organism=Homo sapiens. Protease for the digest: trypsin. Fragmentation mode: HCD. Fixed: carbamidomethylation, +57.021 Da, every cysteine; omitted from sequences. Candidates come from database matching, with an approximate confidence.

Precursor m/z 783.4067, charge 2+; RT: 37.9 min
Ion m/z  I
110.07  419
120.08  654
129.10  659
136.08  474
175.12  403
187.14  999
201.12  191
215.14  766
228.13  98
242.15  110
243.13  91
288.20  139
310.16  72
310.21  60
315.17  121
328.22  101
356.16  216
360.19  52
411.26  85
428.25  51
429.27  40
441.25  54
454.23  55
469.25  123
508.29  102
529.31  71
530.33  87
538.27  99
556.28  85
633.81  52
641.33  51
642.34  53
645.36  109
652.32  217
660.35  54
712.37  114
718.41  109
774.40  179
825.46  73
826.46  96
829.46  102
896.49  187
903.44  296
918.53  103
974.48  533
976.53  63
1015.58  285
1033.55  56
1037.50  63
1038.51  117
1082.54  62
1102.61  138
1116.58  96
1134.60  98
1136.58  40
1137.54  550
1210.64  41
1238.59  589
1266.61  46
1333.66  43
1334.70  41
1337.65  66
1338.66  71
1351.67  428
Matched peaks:
187.14  a2
215.14  b2
1238.59  y10
1137.54  y9
974.48  y8
136.08  imm. Y
1351.67  y11
175.12  y1
903.44  y7
774.40  y6
288.20  y2
645.36  y5
328.22  b3
243.13  internal LE
530.33  y4
411.26  b4-H2O
310.21  b3-H2O
1333.66  y11-H2O
429.27  b4
Ranking: {"TILTYAEEDLELR": 0.99}
Formula: C69H112N16O25
Calculated monoisotopic mass: 1564.7985 Da
Error: +0.3 ppm
Share of listed intensity explained: 51%
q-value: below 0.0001
Protein: Dedicator of cytokinesis protein 7 (DOCK7, Q96N67)
Position in protein: 1622-1634
Organism: Homo sapiens
Precursor neutral mass: 1564.799 Da
Residues the ladder does not order: T1-I2, L10-E11